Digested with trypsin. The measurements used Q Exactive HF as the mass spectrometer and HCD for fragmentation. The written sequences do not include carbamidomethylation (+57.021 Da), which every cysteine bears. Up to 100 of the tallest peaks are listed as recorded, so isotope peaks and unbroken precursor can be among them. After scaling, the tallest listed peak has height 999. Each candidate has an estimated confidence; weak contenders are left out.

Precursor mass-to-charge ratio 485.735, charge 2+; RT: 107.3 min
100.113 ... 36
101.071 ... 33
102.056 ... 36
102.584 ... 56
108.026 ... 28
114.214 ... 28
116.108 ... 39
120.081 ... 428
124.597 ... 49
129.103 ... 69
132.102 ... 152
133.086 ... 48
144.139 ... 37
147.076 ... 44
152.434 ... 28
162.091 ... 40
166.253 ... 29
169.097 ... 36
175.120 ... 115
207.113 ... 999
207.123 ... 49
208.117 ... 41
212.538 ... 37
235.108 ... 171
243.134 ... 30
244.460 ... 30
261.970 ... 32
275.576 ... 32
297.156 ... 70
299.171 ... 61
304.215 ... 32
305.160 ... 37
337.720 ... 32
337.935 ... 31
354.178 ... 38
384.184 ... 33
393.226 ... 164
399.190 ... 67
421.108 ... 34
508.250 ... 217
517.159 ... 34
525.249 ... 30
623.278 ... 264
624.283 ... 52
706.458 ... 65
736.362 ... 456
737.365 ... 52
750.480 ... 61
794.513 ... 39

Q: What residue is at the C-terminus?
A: Arginine, R.

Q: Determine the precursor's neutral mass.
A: 969.455 Da; that is (m/z − 1.00728) times 2.

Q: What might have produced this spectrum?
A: SFLDDAFR
ID confidence: confident, 99%
Alternative assignments: none in contention

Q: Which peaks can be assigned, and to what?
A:
- imm(F), 120.08
- y1, 175.12
- a2, 207.11
- a2+i, 208.12
- b2, 235.11
- y2-NH3, 305.16
- y3, 393.23
- y4, 508.25
- y5, 623.28
- y5+i, 624.28
- y6, 736.36
- y6+i, 737.37

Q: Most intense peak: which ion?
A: The peak at m/z 207.113 is a2: the first 2 residues (SF), charge 1+, minus CO.

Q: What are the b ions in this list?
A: b2.